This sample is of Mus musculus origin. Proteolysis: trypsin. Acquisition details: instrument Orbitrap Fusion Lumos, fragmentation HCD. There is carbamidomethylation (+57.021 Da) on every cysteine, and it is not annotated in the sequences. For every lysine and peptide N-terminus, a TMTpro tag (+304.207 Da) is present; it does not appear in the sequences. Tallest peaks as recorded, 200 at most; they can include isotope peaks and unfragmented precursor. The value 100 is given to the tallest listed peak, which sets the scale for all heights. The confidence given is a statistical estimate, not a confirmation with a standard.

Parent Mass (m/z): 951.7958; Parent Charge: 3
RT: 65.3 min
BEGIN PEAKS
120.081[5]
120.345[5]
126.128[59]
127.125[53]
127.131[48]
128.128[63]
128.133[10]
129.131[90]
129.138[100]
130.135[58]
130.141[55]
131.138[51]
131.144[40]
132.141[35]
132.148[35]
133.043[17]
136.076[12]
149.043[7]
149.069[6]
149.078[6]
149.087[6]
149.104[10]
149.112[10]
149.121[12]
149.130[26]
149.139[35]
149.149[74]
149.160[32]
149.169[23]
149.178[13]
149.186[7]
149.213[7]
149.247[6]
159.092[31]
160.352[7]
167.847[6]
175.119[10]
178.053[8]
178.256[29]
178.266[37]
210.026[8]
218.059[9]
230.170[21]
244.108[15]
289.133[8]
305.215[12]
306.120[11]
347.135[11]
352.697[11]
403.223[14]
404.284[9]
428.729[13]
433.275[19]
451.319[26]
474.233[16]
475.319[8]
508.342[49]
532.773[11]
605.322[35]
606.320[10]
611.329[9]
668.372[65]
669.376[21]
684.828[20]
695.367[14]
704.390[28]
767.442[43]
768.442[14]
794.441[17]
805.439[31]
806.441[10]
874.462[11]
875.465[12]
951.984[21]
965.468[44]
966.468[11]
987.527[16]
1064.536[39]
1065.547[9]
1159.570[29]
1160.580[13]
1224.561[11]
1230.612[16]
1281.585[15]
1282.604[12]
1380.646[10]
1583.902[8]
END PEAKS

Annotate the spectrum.
451.319 y1, 508.342 y2, 668.372 y3, 767.442 y4, 987.527 y6, 1159.570 y8, 1230.612 y9, 433.275 b1, 605.322 b3, 704.390 b4, 805.439 b5, 965.468 b6, 1064.536 b7, 1224.561 b8, 1281.585 b9, 1380.646 b10, 218.059 int(CG), 244.108 int(GW), 133.043 imm. C(cam), 136.076 imm. Y, 159.092 imm. W, 305.215 intact tag, 126.128 reporter ion, 127.125 reporter ion, 127.131 reporter ion, 128.128 reporter ion, 128.133 reporter ion, 129.131 reporter ion, 129.138 reporter ion, 130.135 reporter ion, 130.141 reporter ion, 131.138 reporter ion, 131.144 reporter ion, 132.141 reporter ion, 132.148 reporter ion, 606.320 b3 isotope, 669.376 y3 isotope, 768.442 y4 isotope, 806.441 b5 isotope, 966.468 b6 isotope, 1065.547 b7 isotope, 1160.580 y8 isotope

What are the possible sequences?
QGDVTCVCGVGWAGDGYVCGK
Confidence: 99%

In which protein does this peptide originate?
Thrombospondin-4 (Thbs4, Q9Z1T2), residues 445 to 465.